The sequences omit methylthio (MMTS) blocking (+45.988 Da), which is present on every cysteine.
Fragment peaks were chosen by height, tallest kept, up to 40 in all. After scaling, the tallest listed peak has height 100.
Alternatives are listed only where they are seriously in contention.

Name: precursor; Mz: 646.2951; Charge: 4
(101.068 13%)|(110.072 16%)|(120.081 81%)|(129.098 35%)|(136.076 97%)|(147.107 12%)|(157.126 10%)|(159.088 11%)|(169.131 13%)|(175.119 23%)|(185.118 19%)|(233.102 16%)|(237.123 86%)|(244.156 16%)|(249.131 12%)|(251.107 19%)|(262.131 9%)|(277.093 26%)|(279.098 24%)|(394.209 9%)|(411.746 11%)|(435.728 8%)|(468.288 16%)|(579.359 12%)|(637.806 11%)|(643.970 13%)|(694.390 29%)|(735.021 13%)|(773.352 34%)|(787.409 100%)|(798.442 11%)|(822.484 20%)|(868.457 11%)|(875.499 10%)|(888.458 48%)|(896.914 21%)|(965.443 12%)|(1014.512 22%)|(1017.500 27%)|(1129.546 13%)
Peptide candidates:
1. TYDATTHFETTCDDIKDIYKR (confidence 0.90)
Calculated mass: 2581.1465 Da | Share of listed intensity explained: 51% | Backbone bonds with an ion: 9 of 20 | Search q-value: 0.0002 | Neutral mass: 2581.151 Da
Marked peaks:
175.119,y1 +R
579.359,y4 +IYK
694.390,y5 +D
822.484,y6 +K
411.746,y6^2
468.288,y7^2 +I
896.914,y14^2
965.443,y15^2 +H
643.970,y15^3
735.021,y18^3 +ATT
773.352,y19^3 +D
237.123,a2
279.098,int YD
110.072,Imm-H
120.081,Imm-F
136.076,Imm-Y

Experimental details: Sample origin: Gallus gallus. The sample: strain: specific-pathogen-free White Leghorn; material: spleen; time: 4 days post-infection. The protease here was trypsin. Instrument: Q Exactive.